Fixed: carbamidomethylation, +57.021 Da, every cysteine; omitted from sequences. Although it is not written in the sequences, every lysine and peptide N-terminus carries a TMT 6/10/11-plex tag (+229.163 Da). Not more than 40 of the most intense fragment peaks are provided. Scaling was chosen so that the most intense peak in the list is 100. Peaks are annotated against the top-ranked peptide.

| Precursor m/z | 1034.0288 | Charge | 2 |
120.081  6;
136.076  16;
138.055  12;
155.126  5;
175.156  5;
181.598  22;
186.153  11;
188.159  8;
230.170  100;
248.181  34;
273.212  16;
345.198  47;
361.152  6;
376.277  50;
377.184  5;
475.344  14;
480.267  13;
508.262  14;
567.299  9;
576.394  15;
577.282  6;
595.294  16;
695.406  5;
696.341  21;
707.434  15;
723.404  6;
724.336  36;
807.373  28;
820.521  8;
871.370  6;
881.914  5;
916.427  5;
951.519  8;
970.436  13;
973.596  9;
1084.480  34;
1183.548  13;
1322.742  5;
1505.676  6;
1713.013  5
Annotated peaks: imm Y 136.076 | intact tag 230.170 | b1 345.198 | y1 376.277 | YNV internal 377.184 | y2 475.344 | a2 480.267 | b2 508.262 | a3 567.299 | y3 576.394 | b3-H2O 577.282 | b3 595.294 | a4 696.341 | y4 707.434 | b4 724.336 | b5-CH4SO 807.373 | y5 820.521 | b5 871.370 | b6-CH4SO 970.436 | b7-CH4SO 1084.480 | b8-CH4SO 1183.548
Putative IDs:
* DYSEM[Oxidation]YNVIMTVK (prob. 0.99)
Modified residues: oxidation on M5
Calculated mass: 2066.0470 Da
Intensity explained: 73%
Bond coverage: 10 of 12
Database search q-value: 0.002
Organism: Rattus norvegicus
Measured neutral mass: 2066.043 Da
Stretches of unproven order: Y6-V8

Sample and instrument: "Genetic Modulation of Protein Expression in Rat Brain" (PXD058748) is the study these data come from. organism=Rattus norvegicus. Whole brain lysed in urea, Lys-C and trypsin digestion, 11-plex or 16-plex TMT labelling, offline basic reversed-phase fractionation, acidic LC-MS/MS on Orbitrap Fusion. The sample: material: whole brain. The peptides come from proteins digested with trypsin. Recorded with HCD fragmentation (instrument: Orbitrap Fusion).